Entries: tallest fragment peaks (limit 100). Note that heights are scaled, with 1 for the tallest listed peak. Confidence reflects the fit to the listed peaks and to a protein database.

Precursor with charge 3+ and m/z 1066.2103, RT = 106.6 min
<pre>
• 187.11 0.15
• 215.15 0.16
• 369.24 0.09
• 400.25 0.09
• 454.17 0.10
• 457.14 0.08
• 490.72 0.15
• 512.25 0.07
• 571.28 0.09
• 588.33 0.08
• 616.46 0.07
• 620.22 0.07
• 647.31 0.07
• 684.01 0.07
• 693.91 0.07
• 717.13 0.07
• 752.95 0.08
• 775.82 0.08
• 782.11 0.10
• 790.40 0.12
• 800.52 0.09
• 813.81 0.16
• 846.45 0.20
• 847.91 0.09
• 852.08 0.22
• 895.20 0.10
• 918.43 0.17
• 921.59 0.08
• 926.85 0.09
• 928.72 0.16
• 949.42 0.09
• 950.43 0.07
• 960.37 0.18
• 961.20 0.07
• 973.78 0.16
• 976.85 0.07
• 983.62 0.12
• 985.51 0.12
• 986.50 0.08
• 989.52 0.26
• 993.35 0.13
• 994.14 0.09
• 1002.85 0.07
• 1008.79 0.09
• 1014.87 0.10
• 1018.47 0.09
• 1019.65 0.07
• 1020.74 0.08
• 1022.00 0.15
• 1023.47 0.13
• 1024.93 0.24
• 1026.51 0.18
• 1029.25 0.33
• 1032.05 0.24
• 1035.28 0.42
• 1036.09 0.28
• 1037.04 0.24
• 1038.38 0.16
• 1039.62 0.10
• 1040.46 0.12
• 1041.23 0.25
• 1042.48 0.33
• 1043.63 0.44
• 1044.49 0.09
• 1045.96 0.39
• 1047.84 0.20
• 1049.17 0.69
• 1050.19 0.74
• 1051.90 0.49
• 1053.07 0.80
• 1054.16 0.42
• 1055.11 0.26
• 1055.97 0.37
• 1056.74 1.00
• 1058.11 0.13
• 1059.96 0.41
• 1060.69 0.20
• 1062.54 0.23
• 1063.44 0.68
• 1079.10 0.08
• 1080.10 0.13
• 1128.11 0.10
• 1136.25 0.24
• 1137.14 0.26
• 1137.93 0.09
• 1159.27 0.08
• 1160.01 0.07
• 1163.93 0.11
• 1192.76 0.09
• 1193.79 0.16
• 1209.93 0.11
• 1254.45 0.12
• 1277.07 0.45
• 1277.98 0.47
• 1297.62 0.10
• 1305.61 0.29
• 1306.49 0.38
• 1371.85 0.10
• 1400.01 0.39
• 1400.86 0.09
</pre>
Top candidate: DVGQGMGPALNTASSLGAYILADRGTWLSFK (prob. 0.90)
Precursor error: +2.1 ppm
Backbone bonds with an ion: 12 of 30
Taxon: Methylorubrum extorquens
Observed mass: 3195.609 Da
Matched peaks:
187.11 a2
215.15 b2
400.25 b4
457.14 b5
571.28 b6-NH3 or b12²⁺
588.33 b6
647.31 y11²⁺
693.91 b15²⁺
949.42 y17²⁺
993.35 y18²⁺
1023.47 b11-NH3
1040.46 b11
1079.10 y20²⁺
1136.25 y21²⁺
1192.76 y22²⁺
1277.07 y24²⁺
1305.61 y25²⁺

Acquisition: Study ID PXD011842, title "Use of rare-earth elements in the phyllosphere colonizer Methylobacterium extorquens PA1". Organism of origin: Methylorubrum extorquens PA1. The peptides come from proteins digested with trypsin. Instrument = Orbitrap Fusion; fragmentation = HCD. Fragment masses are of low resolution, good to about 0.5 m/z.